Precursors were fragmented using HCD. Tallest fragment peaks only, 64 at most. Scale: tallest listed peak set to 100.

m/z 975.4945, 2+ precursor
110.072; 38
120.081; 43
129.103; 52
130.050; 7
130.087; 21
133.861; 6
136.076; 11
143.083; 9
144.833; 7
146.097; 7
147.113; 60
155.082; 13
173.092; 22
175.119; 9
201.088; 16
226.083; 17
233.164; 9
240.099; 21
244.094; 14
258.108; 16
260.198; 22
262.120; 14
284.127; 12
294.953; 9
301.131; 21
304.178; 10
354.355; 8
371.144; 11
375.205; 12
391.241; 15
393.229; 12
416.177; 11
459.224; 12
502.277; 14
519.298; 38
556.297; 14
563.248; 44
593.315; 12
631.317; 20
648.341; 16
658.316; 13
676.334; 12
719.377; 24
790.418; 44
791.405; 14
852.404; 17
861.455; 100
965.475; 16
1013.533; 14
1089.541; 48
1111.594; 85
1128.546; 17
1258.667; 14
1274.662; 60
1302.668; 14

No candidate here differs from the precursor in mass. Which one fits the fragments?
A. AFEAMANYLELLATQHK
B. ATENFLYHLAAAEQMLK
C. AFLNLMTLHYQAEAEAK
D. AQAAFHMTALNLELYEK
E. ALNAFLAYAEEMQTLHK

Option B.

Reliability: confident, 99%
Annotated peaks:
m/z 147.113: y(1)
m/z 260.198: y(2)
m/z 391.241: y(3)
m/z 519.298: y(4)
m/z 648.341: y(5)
m/z 719.377: y(6)
m/z 790.418: y(7)
m/z 861.455: y(8)
m/z 1111.594: y(10)
m/z 556.297: y(10)++
m/z 1274.662: y(11)
m/z 173.092: b(2)
m/z 416.177: b(4)
m/z 563.248: b(5)
m/z 676.334: b(6)
m/z 1089.541: b(9)
m/z 1302.668: b(12)
m/z 129.103: y(1)-H2O
m/z 130.087: y(1)-NH3
m/z 502.277: y(4)-NH3
m/z 631.317: y(5)-NH3
m/z 155.082: b(2)-H2O
m/z 284.127: b(3)-H2O
m/z 658.316: b(6)-H2O
m/z 143.083: internal-AA
m/z 201.088: internal-AE
m/z 226.083: internal-EN-H2O
m/z 240.099: internal-EQ-H2O
m/z 244.094: internal-EN
m/z 258.108: internal-EQ
m/z 262.120: internal-NF
m/z 301.131: internal-YH
m/z 375.205: internal-NFL
m/z 393.229: internal-HLAA
m/z 110.072: imm. H
m/z 120.081: imm. F
m/z 136.076: imm. Y